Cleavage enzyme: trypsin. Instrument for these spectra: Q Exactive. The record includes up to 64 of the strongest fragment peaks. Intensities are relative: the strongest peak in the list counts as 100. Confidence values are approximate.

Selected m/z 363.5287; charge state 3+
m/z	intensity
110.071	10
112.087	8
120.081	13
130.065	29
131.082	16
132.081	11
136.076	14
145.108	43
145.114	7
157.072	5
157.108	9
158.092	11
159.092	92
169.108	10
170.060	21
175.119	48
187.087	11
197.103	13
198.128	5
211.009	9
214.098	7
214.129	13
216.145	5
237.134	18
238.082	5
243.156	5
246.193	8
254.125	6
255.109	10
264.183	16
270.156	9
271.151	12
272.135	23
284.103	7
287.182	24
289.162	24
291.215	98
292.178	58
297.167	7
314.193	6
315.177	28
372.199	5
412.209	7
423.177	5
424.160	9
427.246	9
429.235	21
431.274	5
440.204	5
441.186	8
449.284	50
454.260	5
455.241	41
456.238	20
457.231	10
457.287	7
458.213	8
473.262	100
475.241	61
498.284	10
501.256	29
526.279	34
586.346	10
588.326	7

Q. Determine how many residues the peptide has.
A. Residue count: 8.

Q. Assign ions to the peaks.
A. y1 +R 175.119, y2 +N 289.162, y3 +W 475.241, y4 +I 588.326, b2 +RG 214.129, b3 +T 315.177, b3++ 158.092, b4 +W 501.256, y1-H2O 157.108, y2-H2O 271.151, y2-NH3 272.135, y3-H2O 457.231, y3-NH3 458.213, b2-NH3 197.103, b3-H2O 297.167, a3 287.182, a4 473.262, immonium R-NH3 112.087, immonium W 159.092

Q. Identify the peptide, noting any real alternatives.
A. RGTWIWNR
How sure: confident, 99%
Could also be: none in contention